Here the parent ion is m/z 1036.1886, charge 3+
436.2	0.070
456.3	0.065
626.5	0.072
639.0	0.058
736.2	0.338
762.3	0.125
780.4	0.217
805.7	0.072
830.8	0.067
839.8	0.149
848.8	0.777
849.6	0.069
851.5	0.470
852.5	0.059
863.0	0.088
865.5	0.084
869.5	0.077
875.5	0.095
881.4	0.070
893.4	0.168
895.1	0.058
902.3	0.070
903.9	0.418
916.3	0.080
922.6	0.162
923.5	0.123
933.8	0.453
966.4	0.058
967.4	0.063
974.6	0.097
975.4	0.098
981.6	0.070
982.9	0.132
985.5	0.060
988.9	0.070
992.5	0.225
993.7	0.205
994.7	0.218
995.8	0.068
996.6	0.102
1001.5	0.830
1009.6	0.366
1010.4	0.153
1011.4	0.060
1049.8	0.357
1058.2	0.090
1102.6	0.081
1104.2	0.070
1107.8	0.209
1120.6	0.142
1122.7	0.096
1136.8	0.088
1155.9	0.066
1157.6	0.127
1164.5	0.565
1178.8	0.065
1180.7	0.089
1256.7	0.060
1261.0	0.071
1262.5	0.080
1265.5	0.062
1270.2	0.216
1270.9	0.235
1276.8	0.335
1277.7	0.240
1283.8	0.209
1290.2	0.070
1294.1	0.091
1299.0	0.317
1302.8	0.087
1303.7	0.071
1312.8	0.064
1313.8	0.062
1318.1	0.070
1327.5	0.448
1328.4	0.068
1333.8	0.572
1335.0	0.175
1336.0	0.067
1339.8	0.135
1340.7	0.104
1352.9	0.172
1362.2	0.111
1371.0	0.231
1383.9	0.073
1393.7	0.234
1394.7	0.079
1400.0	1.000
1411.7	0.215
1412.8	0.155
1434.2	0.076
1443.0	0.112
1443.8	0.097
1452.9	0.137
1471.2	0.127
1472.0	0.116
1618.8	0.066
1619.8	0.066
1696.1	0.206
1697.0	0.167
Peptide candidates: {"[Formyl]-HGSGSGGPDLVQYQPQHGPGLSAPQGLAPLR": 0.35, "HGS[Formyl]GSGGPDLVQYQPQHGPGLSAPQGLAPLR": 0.10, "HGSGS[Formyl]GGPDLVQYQPQHGPGLSAPQGLAPLR": 0.10, "other": 0.45}
Positional isomers that this scan does not fully resolve.
Measured neutral mass: 3105.544 Da
Identified fragments, taking the likeliest candidate:
| m/z | ion |
|---|---|
| 436.2 | b(5)-H2O |
| 456.3 | y(4) |
| 626.5 | y(6) |
| 639.0 | y(13)++ |
| 736.2 | y(15)++ |
| 762.3 | b(9)-H2O |
| 780.4 | b(9) |
| 848.8 | y(17)++ |
| 851.5 | y(8) |
| 852.5 | y(8) isotope |
| 865.5 | a(10) |
| 875.5 | b(10)-H2O |
| 893.4 | b(10) |
| 922.6 | y(9) |
| 992.5 | b(11) |
| 1009.6 | y(10) |
| 1010.4 | y(10) isotope |
| 1049.8 | b(21)++ |
| 1058.2 | y(20)++ |
| 1102.6 | b(12)-H2O |
| 1107.8 | y(21)++ |
| 1120.6 | b(12) |
| 1122.7 | y(11) |
| 1164.5 | y(22)++ |
| 1265.5 | b(13)-H2O |
| 1276.8 | y(13) |
| 1277.7 | y(13) isotope |
| 1283.8 | b(13) |
| 1299.0 | y(25)++ |
| 1327.5 | y(26)++ |
| 1333.8 | y(14) |
| 1335.0 | y(14) isotope |
| 1352.9 | b(28)-H2O++ |
| 1371.0 | y(27)++ |
| 1393.7 | b(14)-H2O |
| 1411.7 | b(14) |
| 1412.8 | b(14) isotope |
| 1443.0 | y(29)++ |
| 1471.2 | y(30)++ |
| 1618.8 | b(16)-H2O |
| 1696.1 | y(17) |
| 1697.0 | y(17) isotope |

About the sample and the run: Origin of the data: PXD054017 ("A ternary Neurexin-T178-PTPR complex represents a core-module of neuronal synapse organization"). The study covers Mus musculus and Rattus norvegicus. Proteins were subjected to digestion with trypsin. Fragmentation used: CID. Expect fragment mass errors of up to 0.5 m/z.